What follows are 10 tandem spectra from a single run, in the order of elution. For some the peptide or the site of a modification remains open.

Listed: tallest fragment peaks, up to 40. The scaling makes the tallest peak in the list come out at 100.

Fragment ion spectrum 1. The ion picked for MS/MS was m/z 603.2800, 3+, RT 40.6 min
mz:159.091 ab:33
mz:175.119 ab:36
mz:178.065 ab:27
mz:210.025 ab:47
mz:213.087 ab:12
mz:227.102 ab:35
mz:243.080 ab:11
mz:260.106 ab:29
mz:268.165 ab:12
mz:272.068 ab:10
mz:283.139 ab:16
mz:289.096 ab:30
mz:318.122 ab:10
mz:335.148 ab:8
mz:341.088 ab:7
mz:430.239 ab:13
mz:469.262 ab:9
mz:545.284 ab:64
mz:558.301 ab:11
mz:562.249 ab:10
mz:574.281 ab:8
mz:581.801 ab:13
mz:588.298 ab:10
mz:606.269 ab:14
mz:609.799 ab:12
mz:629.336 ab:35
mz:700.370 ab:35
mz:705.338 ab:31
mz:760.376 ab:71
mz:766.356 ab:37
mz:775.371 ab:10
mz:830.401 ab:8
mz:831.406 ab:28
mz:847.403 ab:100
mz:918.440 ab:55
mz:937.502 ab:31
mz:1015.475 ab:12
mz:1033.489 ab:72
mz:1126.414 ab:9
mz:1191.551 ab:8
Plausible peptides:
1. VC(cam)QSN(deam)GKWSGGTPIC(cam)R: 85%
Bonds covered: 8 of 15
Matched peaks:
159.091 → immonium W
175.119 → y1
260.106 → b2
289.096 → int(C(cam)Q)
318.122 → y2-NH3
335.148 → y2
545.284 → y4
609.799 → y11(2+)
760.376 → y7
766.356 → y14-NH3(2+)
847.403 → y8
1015.475 → y9-H2O
1033.489 → y9

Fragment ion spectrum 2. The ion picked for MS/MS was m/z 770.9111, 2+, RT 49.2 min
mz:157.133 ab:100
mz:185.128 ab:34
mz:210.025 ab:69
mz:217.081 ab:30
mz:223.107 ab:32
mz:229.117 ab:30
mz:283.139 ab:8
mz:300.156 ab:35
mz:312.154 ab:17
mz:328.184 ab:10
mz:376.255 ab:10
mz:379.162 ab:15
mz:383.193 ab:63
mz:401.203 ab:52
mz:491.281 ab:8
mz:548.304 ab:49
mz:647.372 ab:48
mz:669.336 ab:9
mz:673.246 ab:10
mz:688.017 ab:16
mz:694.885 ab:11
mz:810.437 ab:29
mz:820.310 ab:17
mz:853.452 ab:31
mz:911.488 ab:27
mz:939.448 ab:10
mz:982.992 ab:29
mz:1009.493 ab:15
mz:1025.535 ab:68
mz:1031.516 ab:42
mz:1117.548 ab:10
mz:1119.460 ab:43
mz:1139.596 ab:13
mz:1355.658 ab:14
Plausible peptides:
1. AIDTINTYVGDKTK via the M+2 peak: 98%
Bonds covered: 10 of 13
Matched peaks:
157.133 → a2
185.128 → b2
217.081 → int(DT)
229.117 → int(ID)
300.156 → b3
376.255 → y3
379.162 → int(NTY)
383.193 → b4-H2O
401.203 → b4
491.281 → y4
548.304 → y5
647.372 → y6
669.336 → y12-NH3(2+)
810.437 → y7
911.488 → y8
1025.535 → y9

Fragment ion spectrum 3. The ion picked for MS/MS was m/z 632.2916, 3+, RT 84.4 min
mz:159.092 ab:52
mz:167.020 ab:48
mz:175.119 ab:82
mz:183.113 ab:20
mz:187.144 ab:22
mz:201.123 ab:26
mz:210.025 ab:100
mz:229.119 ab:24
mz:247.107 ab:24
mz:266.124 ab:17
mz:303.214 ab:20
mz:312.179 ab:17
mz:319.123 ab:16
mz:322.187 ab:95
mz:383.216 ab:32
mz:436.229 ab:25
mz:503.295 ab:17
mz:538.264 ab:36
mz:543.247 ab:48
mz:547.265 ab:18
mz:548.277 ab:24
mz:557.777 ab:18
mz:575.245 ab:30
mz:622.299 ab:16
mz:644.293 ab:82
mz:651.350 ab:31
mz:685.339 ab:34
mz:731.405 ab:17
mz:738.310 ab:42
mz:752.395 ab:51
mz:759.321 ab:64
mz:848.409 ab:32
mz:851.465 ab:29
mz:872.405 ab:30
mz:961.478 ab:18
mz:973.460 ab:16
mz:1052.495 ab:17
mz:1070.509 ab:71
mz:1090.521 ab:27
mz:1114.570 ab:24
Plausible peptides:
1. IDNC(cam)PENAEVTLTDFR via the M+1 peak: 70%
2. IDN(deam)C(cam)PENAEVTLTDFR: 10%
3. IDNC(cam)PEN(deam)AEVTLTDFR: 10%
Deamidation and a 13C precursor both add about 1 Da.
Matched peaks (best match):
175.119 → y1
201.123 → a2
229.119 → b2
322.187 → y2
538.264 → y4
651.350 → y5
752.395 → y6
851.465 → y7

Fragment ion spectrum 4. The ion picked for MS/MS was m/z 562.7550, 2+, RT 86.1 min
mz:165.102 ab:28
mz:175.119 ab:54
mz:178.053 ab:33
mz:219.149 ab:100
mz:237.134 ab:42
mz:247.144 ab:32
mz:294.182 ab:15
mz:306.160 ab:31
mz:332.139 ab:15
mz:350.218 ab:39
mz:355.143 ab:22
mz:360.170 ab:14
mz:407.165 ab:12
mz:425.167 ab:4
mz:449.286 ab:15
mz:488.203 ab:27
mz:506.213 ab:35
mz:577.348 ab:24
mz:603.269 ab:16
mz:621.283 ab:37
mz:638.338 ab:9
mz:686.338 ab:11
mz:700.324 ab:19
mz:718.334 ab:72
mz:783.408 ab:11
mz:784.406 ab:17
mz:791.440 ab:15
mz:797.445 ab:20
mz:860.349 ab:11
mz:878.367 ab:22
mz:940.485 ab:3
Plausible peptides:
1. VFC(cam)PPW(diox)MR: 80%
2. VFC(cam)PPWM(diox)R: 5%
These differ only in where the modification sits.
Matched peaks (best match):
175.119 → y1
219.149 → a2
247.144 → b2
306.160 → y2
355.143 → int(C(cam)PP)
603.269 → y4-H2O
621.283 → y4
718.334 → y5
878.367 → y6

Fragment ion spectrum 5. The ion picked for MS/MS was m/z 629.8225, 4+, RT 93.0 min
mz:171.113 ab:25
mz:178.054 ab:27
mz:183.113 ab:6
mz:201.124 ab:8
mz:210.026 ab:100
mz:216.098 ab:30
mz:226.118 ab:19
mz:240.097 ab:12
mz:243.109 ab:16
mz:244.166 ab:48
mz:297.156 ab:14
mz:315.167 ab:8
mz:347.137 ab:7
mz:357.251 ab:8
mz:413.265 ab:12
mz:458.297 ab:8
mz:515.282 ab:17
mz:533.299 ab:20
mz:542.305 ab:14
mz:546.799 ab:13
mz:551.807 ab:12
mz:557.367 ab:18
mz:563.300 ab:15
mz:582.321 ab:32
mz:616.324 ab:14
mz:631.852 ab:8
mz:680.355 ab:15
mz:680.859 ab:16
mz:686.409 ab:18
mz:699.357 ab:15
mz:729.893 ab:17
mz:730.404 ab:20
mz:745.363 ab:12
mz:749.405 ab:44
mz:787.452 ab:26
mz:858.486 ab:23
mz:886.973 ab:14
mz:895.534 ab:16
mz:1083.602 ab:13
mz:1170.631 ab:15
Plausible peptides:
1. AVSQMVEQMNQVSPQATEVTLPK via the M+1 peak: 95%
Bonds covered: 12 of 22
Matched peaks:
171.113 → b2
244.166 → y2
297.156 → int(PQA)
315.167 → int(VSQ)
347.137 → int(SQM)
357.251 → y3
458.297 → y4
533.299 → y10-H2O(2+)
542.305 → y10(2+)
557.367 → y5
616.324 → b6
686.409 → y6
745.363 → b7
787.452 → y7
858.486 → y8
1083.602 → y10
1170.631 → y11

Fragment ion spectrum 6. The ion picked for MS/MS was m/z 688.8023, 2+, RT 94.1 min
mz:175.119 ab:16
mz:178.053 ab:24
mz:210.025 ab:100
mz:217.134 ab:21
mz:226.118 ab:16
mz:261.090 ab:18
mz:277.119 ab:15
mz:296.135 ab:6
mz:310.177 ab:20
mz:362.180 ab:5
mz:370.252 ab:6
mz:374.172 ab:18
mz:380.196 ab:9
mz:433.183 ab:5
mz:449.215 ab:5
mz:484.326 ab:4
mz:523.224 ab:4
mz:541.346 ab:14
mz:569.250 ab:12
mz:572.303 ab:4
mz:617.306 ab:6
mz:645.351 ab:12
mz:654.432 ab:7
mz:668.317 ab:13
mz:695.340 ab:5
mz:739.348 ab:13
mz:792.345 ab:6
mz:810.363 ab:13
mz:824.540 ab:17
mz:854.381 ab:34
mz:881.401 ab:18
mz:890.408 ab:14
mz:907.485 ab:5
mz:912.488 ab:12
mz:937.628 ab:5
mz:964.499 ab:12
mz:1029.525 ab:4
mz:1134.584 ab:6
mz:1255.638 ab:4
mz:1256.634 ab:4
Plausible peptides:
1. THGIC(cam)VADPFEM: 90%
Bonds covered: 5 of 11
Matched peaks:
261.090 → y2-H2O
296.135 → b3
523.224 → y4
569.250 → b5
668.317 → b6
739.348 → b7
854.381 → b8

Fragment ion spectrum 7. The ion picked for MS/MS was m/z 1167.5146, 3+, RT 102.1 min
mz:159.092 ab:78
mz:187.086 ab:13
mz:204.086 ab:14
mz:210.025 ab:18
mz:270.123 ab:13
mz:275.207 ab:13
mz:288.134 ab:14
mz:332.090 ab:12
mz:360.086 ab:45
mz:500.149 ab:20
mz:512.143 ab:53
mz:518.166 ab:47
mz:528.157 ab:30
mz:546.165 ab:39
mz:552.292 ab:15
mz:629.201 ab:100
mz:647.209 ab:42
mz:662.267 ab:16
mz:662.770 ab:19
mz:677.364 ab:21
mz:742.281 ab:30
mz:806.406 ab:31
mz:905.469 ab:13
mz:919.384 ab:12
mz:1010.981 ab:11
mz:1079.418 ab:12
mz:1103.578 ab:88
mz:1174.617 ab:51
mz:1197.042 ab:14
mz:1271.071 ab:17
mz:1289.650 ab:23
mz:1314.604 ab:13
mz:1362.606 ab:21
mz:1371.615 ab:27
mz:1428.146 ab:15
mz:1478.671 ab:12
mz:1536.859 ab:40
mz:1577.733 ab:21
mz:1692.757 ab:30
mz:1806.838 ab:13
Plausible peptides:
1. C(pyrocam)DTWTINSFADGESKIDC(cam)QDAPTVEEC(cam)IKK: 40%
Matched peaks:
159.092 → immonium W
270.123 → int(TW-H2O)
275.207 → y2
288.134 → int(TW)
332.090 → a3
360.086 → b3
518.166 → a4
528.157 → b4-H2O
546.165 → b4
552.292 → y9(2+)
629.201 → b5-H2O
647.209 → b5
677.364 → y5
742.281 → b6-H2O
806.406 → y6
905.469 → y7
1010.981 → y17(2+)
1103.578 → y9
1174.617 → y10
1197.042 → y21(2+)
1289.650 → y11
1362.606 → y24-NH3(2+)
1577.733 → y13
1692.757 → y14

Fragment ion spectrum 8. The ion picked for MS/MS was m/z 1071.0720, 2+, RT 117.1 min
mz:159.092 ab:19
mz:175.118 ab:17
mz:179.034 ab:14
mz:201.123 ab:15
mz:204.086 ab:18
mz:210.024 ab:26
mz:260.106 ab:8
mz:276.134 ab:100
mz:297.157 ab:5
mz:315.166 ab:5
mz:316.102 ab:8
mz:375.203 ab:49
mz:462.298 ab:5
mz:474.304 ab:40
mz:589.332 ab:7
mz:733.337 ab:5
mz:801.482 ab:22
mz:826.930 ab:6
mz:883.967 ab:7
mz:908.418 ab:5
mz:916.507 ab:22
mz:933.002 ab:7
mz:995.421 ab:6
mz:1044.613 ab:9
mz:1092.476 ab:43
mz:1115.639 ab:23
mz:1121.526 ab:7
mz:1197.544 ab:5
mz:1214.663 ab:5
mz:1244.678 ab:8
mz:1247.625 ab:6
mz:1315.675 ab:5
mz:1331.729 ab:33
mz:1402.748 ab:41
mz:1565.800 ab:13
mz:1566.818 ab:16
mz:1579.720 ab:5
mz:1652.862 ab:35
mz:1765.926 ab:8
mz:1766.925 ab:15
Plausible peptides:
1. FQVISYASQ(deam)AKDIVDIVSR via the M+1 peak: 90%
Bonds covered: 14 of 18
Matched peaks:
175.118 → y1
201.123 → int(IS)
276.134 → b2
315.166 → int(AKD)
375.203 → b3
474.304 → y4
589.332 → y5
801.482 → y7
826.930 → y15(2+)
916.507 → y8
933.002 → y17(2+)
1044.613 → y9
1115.639 → y10
1244.678 → y11
1331.729 → y12
1402.748 → y13
1565.800 → y14
1652.862 → y15
1765.926 → y16
1766.925 → y16 iso1

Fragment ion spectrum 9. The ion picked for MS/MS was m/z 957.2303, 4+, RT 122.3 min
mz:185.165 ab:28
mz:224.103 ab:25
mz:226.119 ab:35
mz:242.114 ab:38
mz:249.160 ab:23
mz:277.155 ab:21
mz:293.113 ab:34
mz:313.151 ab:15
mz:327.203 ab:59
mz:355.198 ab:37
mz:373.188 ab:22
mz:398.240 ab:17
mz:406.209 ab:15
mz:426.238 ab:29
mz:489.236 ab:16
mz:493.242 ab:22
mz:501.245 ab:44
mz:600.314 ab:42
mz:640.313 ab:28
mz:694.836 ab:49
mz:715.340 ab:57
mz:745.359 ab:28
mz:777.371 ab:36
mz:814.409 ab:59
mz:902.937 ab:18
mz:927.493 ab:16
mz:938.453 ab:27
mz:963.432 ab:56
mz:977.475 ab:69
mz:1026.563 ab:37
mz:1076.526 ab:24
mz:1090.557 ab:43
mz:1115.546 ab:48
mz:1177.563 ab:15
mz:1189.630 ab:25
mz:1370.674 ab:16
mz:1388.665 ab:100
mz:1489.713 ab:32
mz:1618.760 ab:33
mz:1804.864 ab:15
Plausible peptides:
1. LVPQFQVDVYIYEPSGIASVETPNTLGEHFSGMAK via the M+2 peak: 90%
Bonds covered: 16 of 34
Matched peaks:
185.165 → a2
224.103 → int(PSG-H2O)
226.119 → int(PQ)
242.114 → int(PSG)
249.160 → int(YI-CO)
277.155 → int(YI)
293.113 → int(YE)
313.151 → int(TPN)
355.198 → int(PSGI)
373.188 → int(PQF)
406.209 → y4
426.238 → int(PNTL)
493.242 → y5
501.245 → int(PQFQ)
600.314 → int(PQFQV)
640.313 → y6
694.836 → y13(2+)
715.340 → int(PQFQVD)
745.359 → y14(2+)
777.371 → y7
902.937 → y17(2+)
927.493 → b8
938.453 → y18(2+)
963.432 → y9
1026.563 → b9
1076.526 → y10
1115.546 → y22(2+)
1177.563 → y11
1189.630 → b10
1370.674 → y13-H2O
1388.665 → y13
1489.713 → y14
1618.760 → y15
1804.864 → y17

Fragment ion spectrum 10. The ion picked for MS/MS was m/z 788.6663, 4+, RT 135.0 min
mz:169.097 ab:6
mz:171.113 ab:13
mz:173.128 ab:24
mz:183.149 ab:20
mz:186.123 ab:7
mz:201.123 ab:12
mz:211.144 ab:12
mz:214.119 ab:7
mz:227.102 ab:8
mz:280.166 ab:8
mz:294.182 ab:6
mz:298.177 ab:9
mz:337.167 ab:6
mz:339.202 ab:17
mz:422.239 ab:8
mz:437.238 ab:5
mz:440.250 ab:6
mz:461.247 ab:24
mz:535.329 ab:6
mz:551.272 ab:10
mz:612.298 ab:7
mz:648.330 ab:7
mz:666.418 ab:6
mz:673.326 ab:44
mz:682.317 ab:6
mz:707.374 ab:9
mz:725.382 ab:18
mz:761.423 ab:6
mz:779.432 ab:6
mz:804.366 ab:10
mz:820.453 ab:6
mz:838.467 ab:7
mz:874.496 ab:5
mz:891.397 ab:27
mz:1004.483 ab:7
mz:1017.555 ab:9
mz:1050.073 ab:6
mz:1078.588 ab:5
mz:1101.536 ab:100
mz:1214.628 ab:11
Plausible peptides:
1. TVGDAPALLSSEP(ox)EPIQTLIPLSMPDANTR via the M+2 peak: 45%
2. TVGDAPALLSSEPEP(ox)IQTLIPLSMPDANTR via the M+2 peak: 45%
These differ only in where the modification sits.
Matched peaks (best match):
169.097 → int(AP)
173.128 → a2
183.149 → int(PI-CO)
201.123 → b2
211.144 → int(PI)
227.102 → int(EP)
280.166 → int(PLS-H2O)
298.177 → int(PLS)
337.167 → y6(2+)
339.202 → int(PIQ)
440.250 → int(PIQT)
461.247 → y4
551.272 → y10(2+)
612.298 → b7
666.418 → int(PIQTLI)
673.326 → y6
707.374 → b8-H2O
725.382 → b8
804.366 → y7
820.453 → b9-H2O
838.467 → b9
891.397 → y8
1004.483 → y9
1101.536 → y10
1214.628 → y11

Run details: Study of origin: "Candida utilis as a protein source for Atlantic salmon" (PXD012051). Species sampled: Salmo salar. Recorded for this sample: material: blood plasma. Cleavage enzyme: trypsin. The instrument was Q Exactive.